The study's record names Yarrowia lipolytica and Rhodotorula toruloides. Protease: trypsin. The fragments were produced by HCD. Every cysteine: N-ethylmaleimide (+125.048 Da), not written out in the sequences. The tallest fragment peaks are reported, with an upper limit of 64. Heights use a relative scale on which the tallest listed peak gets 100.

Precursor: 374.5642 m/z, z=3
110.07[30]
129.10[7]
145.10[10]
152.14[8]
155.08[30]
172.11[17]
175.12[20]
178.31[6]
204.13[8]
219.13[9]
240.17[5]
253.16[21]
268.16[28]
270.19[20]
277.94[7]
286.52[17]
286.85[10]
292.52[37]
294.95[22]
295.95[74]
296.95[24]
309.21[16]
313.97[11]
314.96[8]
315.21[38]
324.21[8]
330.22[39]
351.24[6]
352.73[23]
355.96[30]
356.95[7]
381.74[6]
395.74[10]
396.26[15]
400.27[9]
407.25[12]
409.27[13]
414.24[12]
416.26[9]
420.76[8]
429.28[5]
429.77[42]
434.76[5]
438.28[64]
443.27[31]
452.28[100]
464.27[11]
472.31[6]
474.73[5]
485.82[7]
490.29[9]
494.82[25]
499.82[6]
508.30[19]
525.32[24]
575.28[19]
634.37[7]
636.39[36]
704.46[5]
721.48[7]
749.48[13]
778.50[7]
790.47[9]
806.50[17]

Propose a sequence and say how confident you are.
- LRHTKPGLLS, 0.99

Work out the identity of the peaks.
219.13,y(2)
270.19,b(2)
407.25,b(3)
204.13,b(3)^2+
508.30,b(4)
636.39,b(5)
790.47,b(7)
395.74,b(7)^2+
452.28,b(8)^2+
253.16,b(2)-NH3
490.29,b(4)-H2O
443.27,b(8)-H2O^2+
499.82,b(9)-H2O^2+
268.16,internal-PGL
396.26,internal-KPGL
110.07,immonium H